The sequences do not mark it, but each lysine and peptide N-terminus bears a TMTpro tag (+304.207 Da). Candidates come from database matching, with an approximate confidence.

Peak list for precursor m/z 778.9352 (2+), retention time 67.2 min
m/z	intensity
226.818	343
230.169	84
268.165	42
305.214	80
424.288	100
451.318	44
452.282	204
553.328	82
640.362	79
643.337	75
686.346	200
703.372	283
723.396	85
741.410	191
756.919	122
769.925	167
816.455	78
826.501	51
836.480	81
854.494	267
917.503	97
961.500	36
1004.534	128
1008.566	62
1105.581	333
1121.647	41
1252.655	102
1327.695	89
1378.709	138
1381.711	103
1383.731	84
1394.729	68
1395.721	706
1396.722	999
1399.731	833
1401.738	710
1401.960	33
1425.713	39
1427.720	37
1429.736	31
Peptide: FTSTLPGISSSR
How sure: 0.99
PTMs: only the fixed ones; Calculated monoisotopic mass: 1555.8531 Da; Precursor error: +1.8 ppm; Intensity explained: 36%; Neutral mass: 1555.856 Da
Fragment assignments: 703.372 is y7 | 816.455 is y8 | 917.503 is y9 | 1004.534 is y10 | 1105.581 is y11 | 452.282 is b1 | 553.328 is b2 | 640.362 is b3 | 741.410 is b4 | 854.494 is b5 | 1008.566 is b7 | 1121.647 is b8 | 686.346 is y7-NH3 | 723.396 is b4-H2O | 836.480 is b5-H2O | 424.288 is a1 | 826.501 is a5 | 769.925 is parent-H2O++ | 268.165 is internal LPG | 305.214 is intact tag

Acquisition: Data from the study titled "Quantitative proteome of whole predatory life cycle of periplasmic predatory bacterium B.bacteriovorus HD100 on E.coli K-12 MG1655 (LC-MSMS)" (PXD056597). Biological source: Bdellovibrio bacteriovorus HD100. Recorded for this sample: strain: HD100 and K-12 MG1655; material: cell pellet; genotype: wild type; medium: Ca/HEPES buffer. Proteins were proteolysed with trypsin. Instrument of acquisition: Orbitrap Fusion Lumos.